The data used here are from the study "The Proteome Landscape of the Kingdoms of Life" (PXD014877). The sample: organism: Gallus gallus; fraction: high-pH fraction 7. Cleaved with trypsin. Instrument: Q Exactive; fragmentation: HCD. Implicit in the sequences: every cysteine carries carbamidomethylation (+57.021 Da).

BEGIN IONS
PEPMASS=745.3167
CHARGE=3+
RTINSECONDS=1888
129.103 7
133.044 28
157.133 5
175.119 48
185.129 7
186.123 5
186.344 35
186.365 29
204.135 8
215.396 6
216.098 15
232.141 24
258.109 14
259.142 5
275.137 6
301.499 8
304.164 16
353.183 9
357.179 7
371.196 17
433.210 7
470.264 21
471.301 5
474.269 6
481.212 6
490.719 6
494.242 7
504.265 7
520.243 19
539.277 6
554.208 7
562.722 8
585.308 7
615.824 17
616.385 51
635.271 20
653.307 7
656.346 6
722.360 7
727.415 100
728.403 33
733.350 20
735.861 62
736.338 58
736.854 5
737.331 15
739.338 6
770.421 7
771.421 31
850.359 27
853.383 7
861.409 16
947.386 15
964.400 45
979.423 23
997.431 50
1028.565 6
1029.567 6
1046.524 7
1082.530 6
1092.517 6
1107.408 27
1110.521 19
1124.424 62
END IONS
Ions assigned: 133.044: immonium C(cam), 175.119: y_1, 304.164: y_2, 433.210: y_3, 490.719: b_10-NH3++, 494.242: b_4, 520.243: y_4, 554.208: y_9-NH3++, 562.722: y_9++, 635.271: y_5, 739.338: b_7, 850.359: y_7, 853.383: b_8, 947.386: y_8-NH3, 964.400: y_8, 979.423: b_10-H2O, 997.431: b_10, 1082.530: a_11, 1092.517: b_11-H2O, 1107.408: y_9-NH3, 1110.521: b_11, 1124.424: y_9
Candidates, best first:
- EVHQSTGNSGICNNTDSEER, probability 99%
Mods: only the fixed ones | Monoisotopic mass: 2232.9302 Da | Mass error: -0.8 ppm | Intensity explained: 39% | Backbone bonds with an ion: 12 of 19 | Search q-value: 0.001 | Protein: CASP8-associated protein 2 (CASP8AP2, A0A8V0XIV3) | Organism: Gallus gallus | Measured neutral mass: 2232.928 Da | Order not fixed by the main ion series: E1-Q4, S5-G7, S9-G10, N14-T15